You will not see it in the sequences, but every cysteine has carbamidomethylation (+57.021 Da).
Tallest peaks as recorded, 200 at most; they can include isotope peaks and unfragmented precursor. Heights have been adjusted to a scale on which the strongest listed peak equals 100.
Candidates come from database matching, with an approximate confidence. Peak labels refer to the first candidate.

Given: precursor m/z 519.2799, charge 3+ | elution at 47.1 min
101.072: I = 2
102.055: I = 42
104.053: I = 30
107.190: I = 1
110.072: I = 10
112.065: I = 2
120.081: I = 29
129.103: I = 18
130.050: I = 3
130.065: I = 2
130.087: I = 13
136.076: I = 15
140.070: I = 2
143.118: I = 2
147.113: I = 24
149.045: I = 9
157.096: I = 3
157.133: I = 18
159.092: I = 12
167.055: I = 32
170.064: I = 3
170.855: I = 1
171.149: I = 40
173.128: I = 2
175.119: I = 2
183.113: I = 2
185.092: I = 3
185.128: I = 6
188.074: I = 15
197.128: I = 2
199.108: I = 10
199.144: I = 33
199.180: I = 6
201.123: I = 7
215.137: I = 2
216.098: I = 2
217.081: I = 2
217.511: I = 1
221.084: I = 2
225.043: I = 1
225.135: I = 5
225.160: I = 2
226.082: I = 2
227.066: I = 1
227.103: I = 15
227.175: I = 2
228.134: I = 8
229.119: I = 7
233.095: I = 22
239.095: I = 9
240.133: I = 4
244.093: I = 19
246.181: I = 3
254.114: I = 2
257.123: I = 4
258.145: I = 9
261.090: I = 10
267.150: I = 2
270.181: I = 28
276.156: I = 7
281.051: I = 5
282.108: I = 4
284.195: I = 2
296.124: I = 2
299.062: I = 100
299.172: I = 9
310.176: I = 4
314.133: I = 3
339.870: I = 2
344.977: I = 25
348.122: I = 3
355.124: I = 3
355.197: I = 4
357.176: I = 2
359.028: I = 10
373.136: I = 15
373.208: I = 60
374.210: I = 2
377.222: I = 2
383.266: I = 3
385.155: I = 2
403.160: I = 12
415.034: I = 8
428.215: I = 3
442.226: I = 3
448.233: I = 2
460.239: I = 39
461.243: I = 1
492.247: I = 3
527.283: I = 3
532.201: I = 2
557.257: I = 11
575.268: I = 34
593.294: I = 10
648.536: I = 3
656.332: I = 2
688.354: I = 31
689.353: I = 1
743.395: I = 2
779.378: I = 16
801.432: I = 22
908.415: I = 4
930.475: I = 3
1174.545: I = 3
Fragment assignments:
  102.055 E immonium
  129.103 y1-H2O
  130.087 y1-NH3
  147.113 y1
  171.149 a2
  199.144 b2
  258.145 y2-H2O
  270.181 b3
  276.156 y2
  284.195 internal-VAI
  296.124 internal-SPE-H2O
  299.172 internal-AIN
  314.133 internal-SPE
  355.124 internal-NEE-H2O
  355.197 y3-H2O
  357.176 internal-INE
  373.136 internal-NEE
  373.208 y3
  374.210 y3 isotope
  383.266 b4
  428.215 internal-AINE
  442.226 y4-H2O
  460.239 y4
  461.243 y4 isotope
  557.257 y5-H2O
  575.268 y5
  688.354 y6
  689.353 y6 isotope
  801.432 y7
  930.475 y8
Best hit: VVAINEELLDSPEK
Posterior probability: 99%
Modifications: none
Formula: C68H114N16O25
Monoisotopic mass: 1554.8141 Da
Precursor mass error: +2.4 ppm
Share of listed intensity explained: 44%
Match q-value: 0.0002
From protein: Glycine cleavage system H protein (gcvH, S6A8S1)
Likely also present: MEWTDMVK (2+, m/z 520.23): y2 246.181, b2 261.090, y3 377.222, y4 492.247, y5 593.294, y6 779.378, y7 908.415

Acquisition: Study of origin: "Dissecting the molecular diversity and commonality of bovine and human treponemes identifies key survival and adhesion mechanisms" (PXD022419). Proteins were proteolysed with trypsin. Instrument: Q Exactive.